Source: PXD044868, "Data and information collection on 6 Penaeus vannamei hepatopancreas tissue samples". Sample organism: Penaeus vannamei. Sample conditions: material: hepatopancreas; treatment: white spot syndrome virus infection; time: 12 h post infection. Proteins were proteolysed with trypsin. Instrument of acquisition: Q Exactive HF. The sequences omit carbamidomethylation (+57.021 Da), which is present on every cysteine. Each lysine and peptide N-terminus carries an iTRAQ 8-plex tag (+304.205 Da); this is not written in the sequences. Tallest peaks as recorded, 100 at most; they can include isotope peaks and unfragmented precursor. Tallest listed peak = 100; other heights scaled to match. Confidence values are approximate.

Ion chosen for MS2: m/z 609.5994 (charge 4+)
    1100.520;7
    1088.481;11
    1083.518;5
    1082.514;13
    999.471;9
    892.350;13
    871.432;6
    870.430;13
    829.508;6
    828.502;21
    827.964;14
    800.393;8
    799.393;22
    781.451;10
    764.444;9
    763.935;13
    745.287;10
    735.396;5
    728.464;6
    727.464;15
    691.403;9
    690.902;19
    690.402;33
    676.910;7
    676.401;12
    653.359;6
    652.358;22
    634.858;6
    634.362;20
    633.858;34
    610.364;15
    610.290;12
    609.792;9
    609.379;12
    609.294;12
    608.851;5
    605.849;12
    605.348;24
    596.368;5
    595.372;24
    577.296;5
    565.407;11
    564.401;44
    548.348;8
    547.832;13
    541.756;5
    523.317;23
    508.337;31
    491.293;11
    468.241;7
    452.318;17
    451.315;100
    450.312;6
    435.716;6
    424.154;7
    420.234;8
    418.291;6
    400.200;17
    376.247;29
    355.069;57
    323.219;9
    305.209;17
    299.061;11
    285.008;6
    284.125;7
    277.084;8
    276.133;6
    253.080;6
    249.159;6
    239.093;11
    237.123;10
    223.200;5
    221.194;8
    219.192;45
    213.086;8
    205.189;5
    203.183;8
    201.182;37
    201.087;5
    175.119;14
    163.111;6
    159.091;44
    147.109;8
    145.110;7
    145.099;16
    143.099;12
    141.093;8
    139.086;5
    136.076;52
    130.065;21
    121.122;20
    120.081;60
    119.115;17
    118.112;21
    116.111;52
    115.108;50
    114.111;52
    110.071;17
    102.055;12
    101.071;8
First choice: DKEIN[Deamidated]GIFQWSGK - 0.99
Mods: deamidation on N5
Molecular formula: C90[13C]21H175N26[15N]3O31
Calculated mass: 2434.3624 Da
Explained intensity: 43%
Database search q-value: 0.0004
Residues whose order the peaks leave open: K2-E3
Ions assigned: 101.071 imm. Q; 102.055 imm. E; 114.111 reporter ion; 115.108 reporter ion; 116.111 reporter ion; 118.112 reporter ion; 119.115 reporter ion; 121.122 reporter ion; 159.091 imm. W; 305.209 whole tag; 420.234 b_1+; 451.315 y_1+; 452.318 y_1+ 13C; 491.293 b_3++; 508.337 y_2+; 547.832 b_4++; 595.372 y_3+; 605.348 b_5++; 605.849 b_5++ 13C; 633.858 b_6++; 634.362 b_6++ 13C; 634.858 b_6++ 13C2; 690.402 b_7++; 690.902 b_7++ 13C; 691.403 b_7++ 13C2; 763.935 b_8++; 764.444 b_8++ 13C; 781.451 y_4+; 827.964 b_9++